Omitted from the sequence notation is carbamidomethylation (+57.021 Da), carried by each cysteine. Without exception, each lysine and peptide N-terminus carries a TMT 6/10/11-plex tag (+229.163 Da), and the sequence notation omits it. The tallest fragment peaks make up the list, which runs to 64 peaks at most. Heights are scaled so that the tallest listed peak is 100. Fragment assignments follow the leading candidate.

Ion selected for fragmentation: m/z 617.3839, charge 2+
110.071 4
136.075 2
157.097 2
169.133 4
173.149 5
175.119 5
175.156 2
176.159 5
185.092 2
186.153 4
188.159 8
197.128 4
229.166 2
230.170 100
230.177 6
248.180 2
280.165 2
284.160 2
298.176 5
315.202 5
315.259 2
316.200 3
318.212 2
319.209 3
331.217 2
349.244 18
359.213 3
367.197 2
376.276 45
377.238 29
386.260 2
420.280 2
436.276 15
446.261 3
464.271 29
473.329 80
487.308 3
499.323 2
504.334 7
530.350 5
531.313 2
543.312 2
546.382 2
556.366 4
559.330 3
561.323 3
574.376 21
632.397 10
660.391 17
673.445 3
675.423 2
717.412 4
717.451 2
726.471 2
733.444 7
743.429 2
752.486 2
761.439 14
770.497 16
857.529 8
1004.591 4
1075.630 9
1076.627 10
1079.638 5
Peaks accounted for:
230.170,cleaved tag
473.329,y2
376.276,y1
464.271,b2
377.238,b1
574.376,y3
349.244,a1
660.391,b4
770.497,y5
436.276,a2
761.439,b5
632.397,a4
857.529,y6
733.444,a5
298.176,PVT internal
169.133,PV-CO internal
197.128,PV internal
556.366,y3-H2O
446.261,b2-H2O
561.323,b3
673.445,y4
284.160,SPV internal
157.097,SP-CO internal
743.429,b5-H2O
185.092,SP internal
543.312,b3-H2O
752.486,y5-H2O
280.165,PVT-H2O internal
Peptide call: FSPVTPK, 0.99
Modified residues: only the fixed ones
Formula: C53[13C]8H98N10[15N]2O14
Theoretical neutral mass: 1232.7535 Da
Error: -0.2 ppm
Backbone bonds with an ion: 6 of 6
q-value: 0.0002
Measured neutral mass: 1232.753 Da

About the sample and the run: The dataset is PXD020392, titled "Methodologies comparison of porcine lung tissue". Material from Sus scrofa domesticus was analysed. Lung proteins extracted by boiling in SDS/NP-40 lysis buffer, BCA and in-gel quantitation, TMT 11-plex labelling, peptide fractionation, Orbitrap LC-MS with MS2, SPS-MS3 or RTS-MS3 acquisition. The sample: material: lung tissue; tmt mix: control and hydrogen sulfide inhalation lung samples; fraction: fraction 4. Enzymatic digestion was performed using trypsin. Instrument: Orbitrap Fusion Lumos, HCD.